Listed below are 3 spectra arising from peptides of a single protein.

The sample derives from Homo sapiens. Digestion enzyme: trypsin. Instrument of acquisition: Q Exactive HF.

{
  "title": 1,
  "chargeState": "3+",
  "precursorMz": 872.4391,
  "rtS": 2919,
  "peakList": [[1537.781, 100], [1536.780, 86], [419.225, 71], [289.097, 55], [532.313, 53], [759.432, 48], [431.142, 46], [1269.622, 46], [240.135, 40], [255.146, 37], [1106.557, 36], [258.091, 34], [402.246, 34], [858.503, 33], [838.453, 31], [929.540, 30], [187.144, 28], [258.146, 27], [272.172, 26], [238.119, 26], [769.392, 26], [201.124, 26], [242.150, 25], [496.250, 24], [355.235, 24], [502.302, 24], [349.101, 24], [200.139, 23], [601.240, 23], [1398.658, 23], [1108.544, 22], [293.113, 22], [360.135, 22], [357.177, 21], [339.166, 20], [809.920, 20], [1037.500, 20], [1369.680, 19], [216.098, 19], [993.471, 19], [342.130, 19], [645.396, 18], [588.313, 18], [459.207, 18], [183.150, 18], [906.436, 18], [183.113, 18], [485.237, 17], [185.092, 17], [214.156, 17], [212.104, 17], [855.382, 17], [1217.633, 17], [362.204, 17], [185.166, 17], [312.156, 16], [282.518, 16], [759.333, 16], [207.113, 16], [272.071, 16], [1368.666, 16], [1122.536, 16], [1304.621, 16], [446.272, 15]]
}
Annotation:
419.225  y4
532.313  y5
759.432  y7
1269.622  b12
240.135  b3-H2O
1106.557  b11
858.503  y8
929.540  y9
258.146  b3
201.124  b2
1398.658  b13
360.135  internal-C[Carbamidomethyl]QA
645.396  y6
183.113  b2-H2O
1217.633  y11
362.204  y3
Putative peptide: ISGVALHDQGQYEC[Carbamidomethyl]QAVNIIGSQK
Estimated confidence: 0.99
Could also be: none

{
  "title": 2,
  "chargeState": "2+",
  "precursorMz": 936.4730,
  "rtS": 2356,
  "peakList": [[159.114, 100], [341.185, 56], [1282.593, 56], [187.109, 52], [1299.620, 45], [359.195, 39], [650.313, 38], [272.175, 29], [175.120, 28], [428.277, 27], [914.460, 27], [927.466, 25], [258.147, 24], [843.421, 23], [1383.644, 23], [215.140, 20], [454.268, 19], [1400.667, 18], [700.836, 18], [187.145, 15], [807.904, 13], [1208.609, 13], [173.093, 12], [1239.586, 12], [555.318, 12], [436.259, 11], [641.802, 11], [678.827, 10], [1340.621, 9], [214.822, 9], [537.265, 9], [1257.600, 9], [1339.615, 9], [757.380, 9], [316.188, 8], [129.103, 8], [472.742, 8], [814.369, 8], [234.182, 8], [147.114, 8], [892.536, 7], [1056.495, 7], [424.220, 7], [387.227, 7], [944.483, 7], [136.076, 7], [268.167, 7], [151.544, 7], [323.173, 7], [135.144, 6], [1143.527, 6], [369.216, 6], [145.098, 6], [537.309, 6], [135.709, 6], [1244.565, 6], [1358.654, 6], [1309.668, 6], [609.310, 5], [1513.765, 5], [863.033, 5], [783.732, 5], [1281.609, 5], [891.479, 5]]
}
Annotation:
159.114  a2
341.185  b4-H2O
1282.593  y10-NH3
187.109  b2
1299.620  y10
359.195  b4
650.313  y10²⁺
272.175  y2
175.120  y1
428.277  y3
927.466  parent-H2O²⁺
258.147  b3
843.421  y14²⁺
1383.644  y11-NH3
215.140  internal-TI
454.268  b5-H2O
1400.667  y11
700.836  y11²⁺
187.145  internal-TI-CO
807.904  y13²⁺
173.093  internal-AT
555.318  b6-H2O
641.802  y10-NH3²⁺
537.265  y8²⁺
757.380  y12²⁺
316.188  internal-TIT
814.369  y6-NH3
1056.495  y8-NH3
387.227  internal-ATIT
944.483  y7
145.098  internal-AT-CO
1513.765  y12
1281.609  y10-H2O
Putative peptide: SVATITPEELNC[Carbamidomethyl]ERPR
Estimated confidence: 0.99
Could also be: none

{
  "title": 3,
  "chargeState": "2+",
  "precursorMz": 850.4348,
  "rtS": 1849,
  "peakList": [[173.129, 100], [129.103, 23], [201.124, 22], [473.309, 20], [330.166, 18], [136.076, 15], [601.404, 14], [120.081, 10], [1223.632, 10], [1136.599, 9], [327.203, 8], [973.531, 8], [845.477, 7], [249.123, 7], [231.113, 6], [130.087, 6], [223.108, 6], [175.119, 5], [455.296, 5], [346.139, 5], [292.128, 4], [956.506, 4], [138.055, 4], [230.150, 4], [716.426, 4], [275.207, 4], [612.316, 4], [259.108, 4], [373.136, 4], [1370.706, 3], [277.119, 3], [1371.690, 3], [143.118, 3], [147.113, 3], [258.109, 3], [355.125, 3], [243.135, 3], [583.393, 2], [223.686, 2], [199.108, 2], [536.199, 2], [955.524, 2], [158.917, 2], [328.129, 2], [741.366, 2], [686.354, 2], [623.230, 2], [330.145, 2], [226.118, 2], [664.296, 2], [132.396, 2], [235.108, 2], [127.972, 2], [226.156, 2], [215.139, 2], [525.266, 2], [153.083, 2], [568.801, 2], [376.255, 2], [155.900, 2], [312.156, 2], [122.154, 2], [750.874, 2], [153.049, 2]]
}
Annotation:
173.129  a2
129.103  y1-H2O
201.124  b2
473.309  y4
330.166  b3
136.076  immonium Y
601.404  y5
120.081  immonium F
1223.632  y10
1136.599  y9
327.203  internal-KPT
973.531  y8
845.477  y7
249.123  internal-EF-CO
130.087  y1-NH3
455.296  y4-H2O
292.128  internal-YQ
956.506  y8-NH3
230.150  internal-TK
716.426  y6
275.207  y2
612.316  y10²⁺
259.108  internal-EF-H2O
373.136  internal-QED
1370.706  y11
277.119  internal-EF
147.113  y1
258.109  internal-QE
355.125  internal-QED-H2O
243.135  internal-LE
583.393  y5-H2O
199.108  internal-PT
536.199  internal-YQED
955.524  y8-H2O
741.366  y12-H2O²⁺
235.108  internal-FS
226.156  internal-KP
215.139  internal-LE-CO
568.801  y9²⁺
376.255  y3
312.156  b3-H2O
Putative peptide: SLEFSYQEDKPTKK
Estimated confidence: 0.99
Could also be: none

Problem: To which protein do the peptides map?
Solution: Peroxidasin homolog (PXDN, Q92626).

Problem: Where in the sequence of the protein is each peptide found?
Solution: SVATITPEELNCERPR (232-247), ISGVALHDQGQYECQAVNIIGSQK (489-512), SLEFSYQEDKPTKK (1337-1350).

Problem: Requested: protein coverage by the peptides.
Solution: The peptides cover 54 of the 1479 residues, i.e. 4%.